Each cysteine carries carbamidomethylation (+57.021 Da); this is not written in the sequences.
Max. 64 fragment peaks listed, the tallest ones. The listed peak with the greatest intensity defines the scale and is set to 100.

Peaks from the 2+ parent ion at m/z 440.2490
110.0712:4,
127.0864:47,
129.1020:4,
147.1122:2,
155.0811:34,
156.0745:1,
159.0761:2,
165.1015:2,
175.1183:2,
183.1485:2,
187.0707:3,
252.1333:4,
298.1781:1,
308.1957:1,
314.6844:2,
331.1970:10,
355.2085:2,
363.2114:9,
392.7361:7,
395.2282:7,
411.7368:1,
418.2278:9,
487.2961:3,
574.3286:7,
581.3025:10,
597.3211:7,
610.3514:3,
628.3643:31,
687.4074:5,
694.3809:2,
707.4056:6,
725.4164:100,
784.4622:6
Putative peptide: GPPPISPSK (near certain, 99%)
Modifications: none | Formula: C40H66N10O12 | Calculated monoisotopic mass: 878.4862 Da | Precursor mass error: -3.1 ppm | Explained intensity: 80% | From protein: Transcription cofactor vestigial-like protein 4 (VGLL4, Q14135) | Residues: 47-55 | Organism: Homo sapiens
Labelled peaks:
127.0864,a2+
129.1020,y1-H2O+
147.1122,y1+
155.0811,b2+
252.1333,b3+
308.1957,int PPI
314.6844,y6++
331.1970,y3+
363.2114,y7++
395.2282,int PPIS
411.7368,y8++
418.2278,y4+
610.3514,y6-H2O+
628.3643,y6+
707.4056,y7-H2O+
725.4164,y7+

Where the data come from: The material is from Homo sapiens. Fragmentation method: HCD.